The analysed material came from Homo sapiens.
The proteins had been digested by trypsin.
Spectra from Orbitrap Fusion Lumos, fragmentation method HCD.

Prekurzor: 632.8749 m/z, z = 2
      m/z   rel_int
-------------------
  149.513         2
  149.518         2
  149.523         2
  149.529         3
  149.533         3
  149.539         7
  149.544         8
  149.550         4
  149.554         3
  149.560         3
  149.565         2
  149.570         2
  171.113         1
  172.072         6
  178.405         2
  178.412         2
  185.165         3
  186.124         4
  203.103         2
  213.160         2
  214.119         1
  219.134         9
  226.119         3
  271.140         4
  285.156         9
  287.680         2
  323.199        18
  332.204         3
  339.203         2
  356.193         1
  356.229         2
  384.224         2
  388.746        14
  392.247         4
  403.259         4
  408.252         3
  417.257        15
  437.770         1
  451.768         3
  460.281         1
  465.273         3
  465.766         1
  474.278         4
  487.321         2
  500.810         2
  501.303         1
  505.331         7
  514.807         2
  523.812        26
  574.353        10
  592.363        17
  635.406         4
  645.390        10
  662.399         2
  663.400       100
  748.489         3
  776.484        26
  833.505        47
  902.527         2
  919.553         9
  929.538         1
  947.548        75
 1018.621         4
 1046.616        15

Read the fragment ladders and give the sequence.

Taking the precursor at m/z 632.8749 with its charge of 2+, we get a neutral mass of 1263.735 Da.

b series, read from the N-terminus, beginning at a proton (1.007):
b1 392.247: +391.240 = S with the terminal +304.21
b2 505.331: +113.084 = L/I
b3 592.363: +87.032 = S
b4 663.400: +71.037 = A
b5 776.484: +113.084 = L/I
b6 833.505: +57.021 = G
b7 947.548: +114.043 = N
b8 1046.616: +99.068 = V
MH+ minus water minus the last b ion: 200.12 = a gap, perhaps L/I + S, or T + V

Reading, N- to C-terminus: [TMTpro]-SLSALGNV[200.12] (unresolved stretches are given as masses). Leu and Ile weigh the same, so both are written L.

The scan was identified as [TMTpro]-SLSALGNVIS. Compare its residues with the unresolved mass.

200.12 = IS (calculated 200.116)
Total: 1263.736 Da calculated, 1263.735 Da from the precursor.

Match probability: 99%
Peak labels: {"219.134": "y2", "392.247": "b1", "505.331": "b2", "592.363": "b3", "663.400": "b4", "776.484": "b5", "833.505": "b6", "947.548": "b7", "1046.616": "b8", "487.321": "b2-18", "574.353": "b3-18", "645.390": "b4-18", "929.538": "b7-18", "635.406": "a4", "748.489": "a5", "919.553": "a7", "1018.621": "a8", "171.113": "int(LG)", "172.072": "int(GN)", "185.165": "int(VI-28)", "186.124": "int(NV-28)", "213.160": "int(VI)", "214.119": "int(NV)", "271.140": "int(GNV)", "285.156": "int(LGN)", "356.193": "int(ALGN)", "384.224": "int(LGNV)"}